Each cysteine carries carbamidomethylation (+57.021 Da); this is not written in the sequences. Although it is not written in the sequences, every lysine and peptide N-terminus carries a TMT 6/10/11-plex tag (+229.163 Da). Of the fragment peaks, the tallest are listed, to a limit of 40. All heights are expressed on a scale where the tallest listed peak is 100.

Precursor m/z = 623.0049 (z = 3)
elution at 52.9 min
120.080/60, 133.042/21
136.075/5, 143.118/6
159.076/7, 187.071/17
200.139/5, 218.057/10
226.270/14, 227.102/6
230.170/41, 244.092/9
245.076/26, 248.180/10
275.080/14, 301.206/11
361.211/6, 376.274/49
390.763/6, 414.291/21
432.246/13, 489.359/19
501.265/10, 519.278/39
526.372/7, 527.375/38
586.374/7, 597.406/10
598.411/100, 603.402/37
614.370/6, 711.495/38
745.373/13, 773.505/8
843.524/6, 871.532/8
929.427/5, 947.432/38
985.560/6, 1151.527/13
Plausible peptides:
1) MASPESDFGINLK (0.99)
Modified residues: only the fixed ones | Calculated monoisotopic mass: 1865.9963 Da | Precursor error: -1.8 ppm | Intensity explained: 49% | Backbone bonds with an ion: 10 of 12 | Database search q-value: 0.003 | From protein: Neuroblast differentiation-associated protein AHNAK (AHNAK, Q09666) | Location: 5550-5562 | Protein's organism: Homo sapiens | Peptide ends: one end was not made by the enzyme | Order not fixed by the main ion series: P4-E5, S6-D7
Labelled peaks: y1 376.274, y2 489.359, y3 603.402, y5 773.505, b1 361.211, b2 432.246, b3 519.278, b5 745.373, b7 947.432, b9 1151.527, y3-NH3 586.374, b3-H2O 501.265, b7-H2O 929.427, internal AS 159.076, internal PE 227.102, immonium F 120.080, intact tag 230.170

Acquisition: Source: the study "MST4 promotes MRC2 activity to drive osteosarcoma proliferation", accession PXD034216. The material is from Homo sapiens. Sample details: strain: SaOS-2; material: osteosarcoma cells; tmt mix: MST4 overexpression and empty vector control, three replicates each. The protein sample was treated with trypsin for digestion. MS/MS on Orbitrap Fusion, fragmentation by HCD.